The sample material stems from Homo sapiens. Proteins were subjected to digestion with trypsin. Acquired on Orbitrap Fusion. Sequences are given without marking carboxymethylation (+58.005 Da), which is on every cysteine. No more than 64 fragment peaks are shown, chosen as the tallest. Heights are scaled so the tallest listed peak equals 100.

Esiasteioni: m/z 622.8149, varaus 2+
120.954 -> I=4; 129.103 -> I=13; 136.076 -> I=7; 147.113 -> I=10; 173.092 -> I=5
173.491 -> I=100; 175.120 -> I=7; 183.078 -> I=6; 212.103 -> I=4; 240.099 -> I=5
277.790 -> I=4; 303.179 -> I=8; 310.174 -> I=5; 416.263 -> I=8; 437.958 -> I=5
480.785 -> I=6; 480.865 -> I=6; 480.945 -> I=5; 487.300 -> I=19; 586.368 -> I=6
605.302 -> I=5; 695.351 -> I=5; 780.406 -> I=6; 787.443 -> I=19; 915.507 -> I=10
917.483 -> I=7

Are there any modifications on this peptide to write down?
No, nothing to report.

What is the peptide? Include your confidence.
EAEQSNVALQR, 0.99

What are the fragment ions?
* 175.120 = y1 +R
* 303.179 = y2 +Q
* 416.263 = y3 +L
* 487.300 = y4 +A
* 586.368 = y5 +V
* 787.443 = y7 +SN
* 915.507 = y8 +Q
* 183.078 = b2-H2O
* 173.092 = a2